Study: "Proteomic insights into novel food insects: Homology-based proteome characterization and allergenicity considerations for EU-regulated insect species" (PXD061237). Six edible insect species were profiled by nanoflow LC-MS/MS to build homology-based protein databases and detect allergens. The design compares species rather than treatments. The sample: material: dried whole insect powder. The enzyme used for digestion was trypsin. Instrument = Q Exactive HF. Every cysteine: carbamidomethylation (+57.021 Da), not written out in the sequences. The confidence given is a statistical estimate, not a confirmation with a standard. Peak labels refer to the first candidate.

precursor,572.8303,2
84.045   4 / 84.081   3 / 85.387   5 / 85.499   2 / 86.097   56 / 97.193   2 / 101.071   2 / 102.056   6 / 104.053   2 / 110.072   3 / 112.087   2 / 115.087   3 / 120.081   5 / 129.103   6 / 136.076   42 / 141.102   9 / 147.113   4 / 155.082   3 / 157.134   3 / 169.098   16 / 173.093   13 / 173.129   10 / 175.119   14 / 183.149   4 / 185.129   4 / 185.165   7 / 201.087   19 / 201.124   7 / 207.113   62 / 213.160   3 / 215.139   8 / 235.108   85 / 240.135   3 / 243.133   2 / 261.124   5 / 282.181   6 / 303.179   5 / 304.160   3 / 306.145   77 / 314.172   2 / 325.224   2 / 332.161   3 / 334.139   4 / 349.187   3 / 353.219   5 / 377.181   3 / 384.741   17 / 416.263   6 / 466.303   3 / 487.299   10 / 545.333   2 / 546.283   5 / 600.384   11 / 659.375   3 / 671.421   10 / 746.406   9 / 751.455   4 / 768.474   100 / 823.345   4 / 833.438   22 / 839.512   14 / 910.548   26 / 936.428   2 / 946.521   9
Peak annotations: 768.474: y_8, 235.108: b_2, 306.145: b_3, 207.113: a_2, 86.097: L/I immonium, 136.076: Y immonium, 910.548: y_10, 384.741: y_8++, 169.098: internal-AP, 175.119: y_1, 839.512: y_9, 600.384: y_6, 487.299: y_5, 671.421: y_7, 141.102: internal-AP-CO, 282.181: internal-PAL, 416.263: y_4, 353.219: internal-APAL, 303.179: y_3, 185.129: internal-AL, 377.181: b_4, 349.187: a_4, 466.303: internal-PALAL, 157.134: internal-AL-CO, 240.135: internal-AAP, 112.087: R-NH3 immonium
Match: AYAAPALALGAR - 0.99
PTMs: none
Elemental formula: C52H85N15O14
Precursor mass error: +5.2 ppm
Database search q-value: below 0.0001
Protein match: Cuticle protein 21.3 (P82167)
Residues: 164-175
Neutral mass: 1143.646 Da
Residues whose order the peaks leave open: A1-Y2, G10-A11